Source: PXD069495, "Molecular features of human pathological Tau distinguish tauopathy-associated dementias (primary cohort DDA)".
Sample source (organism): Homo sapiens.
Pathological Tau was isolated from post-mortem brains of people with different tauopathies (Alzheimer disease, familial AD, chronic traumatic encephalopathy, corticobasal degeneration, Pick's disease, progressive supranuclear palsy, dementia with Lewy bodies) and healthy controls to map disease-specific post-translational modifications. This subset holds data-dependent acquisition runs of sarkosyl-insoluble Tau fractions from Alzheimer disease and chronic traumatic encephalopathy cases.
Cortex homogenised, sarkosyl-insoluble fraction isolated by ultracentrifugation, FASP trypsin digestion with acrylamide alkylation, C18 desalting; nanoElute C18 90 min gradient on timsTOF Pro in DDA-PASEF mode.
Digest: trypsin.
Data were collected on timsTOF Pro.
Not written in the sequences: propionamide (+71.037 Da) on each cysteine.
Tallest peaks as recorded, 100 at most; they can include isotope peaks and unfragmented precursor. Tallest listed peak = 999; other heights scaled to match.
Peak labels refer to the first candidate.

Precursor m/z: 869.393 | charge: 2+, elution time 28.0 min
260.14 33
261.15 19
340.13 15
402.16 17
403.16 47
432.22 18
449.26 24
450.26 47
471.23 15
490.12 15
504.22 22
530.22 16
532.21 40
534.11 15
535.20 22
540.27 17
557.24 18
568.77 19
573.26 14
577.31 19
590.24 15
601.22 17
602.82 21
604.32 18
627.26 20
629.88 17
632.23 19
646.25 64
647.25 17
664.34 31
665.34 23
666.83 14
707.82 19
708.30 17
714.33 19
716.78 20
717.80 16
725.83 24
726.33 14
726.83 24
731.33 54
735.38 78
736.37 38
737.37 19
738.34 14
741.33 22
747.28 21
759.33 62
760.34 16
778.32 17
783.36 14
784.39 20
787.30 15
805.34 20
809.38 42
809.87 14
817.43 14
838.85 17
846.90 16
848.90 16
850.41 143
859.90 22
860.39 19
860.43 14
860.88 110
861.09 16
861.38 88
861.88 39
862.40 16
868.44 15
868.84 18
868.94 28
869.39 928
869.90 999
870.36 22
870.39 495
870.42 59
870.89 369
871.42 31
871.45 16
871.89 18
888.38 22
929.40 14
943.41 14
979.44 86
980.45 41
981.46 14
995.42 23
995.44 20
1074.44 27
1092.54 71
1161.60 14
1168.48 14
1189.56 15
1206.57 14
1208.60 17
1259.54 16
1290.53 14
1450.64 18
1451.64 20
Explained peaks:
449.26,y3
577.31,y4
664.34,y5
735.38,y6
850.41,y7
979.44,y8
1092.54,y9
1206.57,y10
1450.64,y12
725.83,y12++
403.16,b3
532.21,b4
646.25,b5
759.33,b6
888.38,b7
1074.44,b9
1189.56,y10-NH3
741.33,b6-H2O
260.14,a2
731.33,a6
860.88,precursor-NH3++
869.39,precursor++
402.16,internal DASQ
647.25,b5 iso1
665.34,y5 iso1
726.33,y12++ iso1
726.83,y12++ iso2
736.37,y6 iso1
737.37,y6 iso2
760.34,b6 iso1
861.38,precursor-NH3++ iso1
861.88,precursor-NH3++ iso2
869.90,precursor++ iso1
870.39,precursor++ iso2
870.89,precursor++ iso3
980.45,y8 iso1
981.46,y8 iso2
1451.64,y12 iso1
ID: CLDENLEDASQCKK
Posterior probability: 0.99
PTMs: only the fixed ones; Formula: C69H116N20O28S2; Monoisotopic mass: 1736.7709 Da; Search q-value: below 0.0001; Source protein: Cytochrome c oxidase assembly factor 6 homolog (COA6, Q5JTJ3); Position in protein: 68-81; Protein's organism: Homo sapiens